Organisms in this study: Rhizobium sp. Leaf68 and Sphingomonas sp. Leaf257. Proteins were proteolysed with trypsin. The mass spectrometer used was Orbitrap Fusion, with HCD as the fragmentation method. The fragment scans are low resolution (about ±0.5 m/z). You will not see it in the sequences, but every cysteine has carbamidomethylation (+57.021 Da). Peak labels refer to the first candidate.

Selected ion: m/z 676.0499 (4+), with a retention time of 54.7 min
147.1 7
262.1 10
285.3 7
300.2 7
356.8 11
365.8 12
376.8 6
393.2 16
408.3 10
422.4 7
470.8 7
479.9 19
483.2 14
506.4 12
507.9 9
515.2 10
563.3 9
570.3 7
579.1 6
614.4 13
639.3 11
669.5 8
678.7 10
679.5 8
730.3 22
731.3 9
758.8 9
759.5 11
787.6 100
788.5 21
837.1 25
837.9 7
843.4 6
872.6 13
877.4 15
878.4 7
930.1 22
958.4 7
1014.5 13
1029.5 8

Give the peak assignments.
147.1 = y1, 262.1 = y2, 393.2 = y3, 563.3 = y5, 877.4 = y9, 1014.5 = y10, 507.9 = y10 2+, 579.1 = y12 2+, 614.4 = y13 2+, 678.7 = y14 2+, 758.8 = y15 2+, 787.6 = y16 2+, 837.1 = y17 2+, 872.6 = y18 2+, 930.1 = y19 2+, 483.2 = b5, 570.3 = b6, 730.3 = b7, 365.8 = b7 2+, 843.4 = b8, 422.4 = b8 2+, 958.4 = b9, 479.9 = b9 2+, 1029.5 = b10, 515.2 = b10 2+, 506.4 = y15 3+ or b10-H2O 2+, 731.3 = b7 isotope, 878.4 = y9 isotope

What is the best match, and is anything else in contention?
GRGPDSCIDAVGCEAAAHGAADAVMDK
Confidence: confident, 99%

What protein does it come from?
Glutathione-dependent formaldehyde dehydrogenase (HKX05_19815, A0A7Y7QYK4, Sphingomonas sanguinis), residues 251 to 277.

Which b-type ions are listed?
b5, b6, b7, b8, b9 and b10.